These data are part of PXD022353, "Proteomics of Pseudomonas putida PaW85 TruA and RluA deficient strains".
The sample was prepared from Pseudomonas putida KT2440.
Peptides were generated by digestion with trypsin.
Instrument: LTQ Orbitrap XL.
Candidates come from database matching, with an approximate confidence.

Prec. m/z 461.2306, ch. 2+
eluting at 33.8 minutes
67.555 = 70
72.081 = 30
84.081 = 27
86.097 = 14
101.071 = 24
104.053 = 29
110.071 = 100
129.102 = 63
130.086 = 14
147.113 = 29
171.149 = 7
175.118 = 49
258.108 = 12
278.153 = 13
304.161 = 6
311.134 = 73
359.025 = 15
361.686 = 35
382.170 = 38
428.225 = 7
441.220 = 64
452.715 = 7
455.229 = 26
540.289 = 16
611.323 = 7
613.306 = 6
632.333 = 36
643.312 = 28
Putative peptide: [Gln->pyro-Glu]-QAQAVHER (99%)
Theoretical neutral mass: 920.4464 Da
Explained intensity: 49%
Cleavages seen: 5 of 7
Taxon: Pseudomonas putida
Neutral mass: 920.447 Da
Residues the ladder does not order: Q1-Q3
Fragment ions:
mz,ion
110.071,immonium H
311.134,b3
441.220,y3
175.118,y1
382.170,b4
72.081,immonium V
101.071,immonium Q
540.289,y4
611.323,y5
452.715,prec-NH3(2+)
304.161,y2